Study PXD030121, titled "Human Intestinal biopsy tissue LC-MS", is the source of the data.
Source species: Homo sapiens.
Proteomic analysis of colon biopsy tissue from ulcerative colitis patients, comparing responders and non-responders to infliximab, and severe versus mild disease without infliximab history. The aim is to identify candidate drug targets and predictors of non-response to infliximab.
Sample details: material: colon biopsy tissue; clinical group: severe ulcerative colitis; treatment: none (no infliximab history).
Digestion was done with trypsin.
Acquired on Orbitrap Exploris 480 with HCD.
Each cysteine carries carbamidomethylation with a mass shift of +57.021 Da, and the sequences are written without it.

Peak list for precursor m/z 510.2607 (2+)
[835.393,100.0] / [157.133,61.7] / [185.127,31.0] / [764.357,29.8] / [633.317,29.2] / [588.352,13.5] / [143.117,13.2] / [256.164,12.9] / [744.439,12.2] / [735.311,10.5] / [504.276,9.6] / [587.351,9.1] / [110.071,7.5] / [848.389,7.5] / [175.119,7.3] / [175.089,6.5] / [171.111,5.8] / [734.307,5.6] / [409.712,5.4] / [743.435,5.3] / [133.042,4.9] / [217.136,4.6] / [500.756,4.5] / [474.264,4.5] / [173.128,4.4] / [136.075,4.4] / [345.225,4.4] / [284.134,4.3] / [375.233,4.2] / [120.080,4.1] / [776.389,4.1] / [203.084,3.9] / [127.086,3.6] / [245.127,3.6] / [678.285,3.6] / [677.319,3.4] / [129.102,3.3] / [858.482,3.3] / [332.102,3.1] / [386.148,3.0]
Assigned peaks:
175.12,y1+ +R
375.23,y3+ +IS
504.28,y4+ +E
633.32,y5+ +E
764.36,y6+ +M
835.39,y7+ +A
185.13,b2+ +AI
256.16,b3+ +A
157.13,a2+
175.09,int(AM-CO)
203.08,int(AM)
Call: AIAMEEISR [very high]
Modified residues: none | Mass error: -4.8 ppm | Protein match: Short-chain specific acyl-CoA dehydrogenase, mitochondrial (ACADS, P16219) | Species: Homo sapiens | Precursor neutral mass: 1018.507 Da | Residues whose order the peaks leave open: A1-I2, I7-S8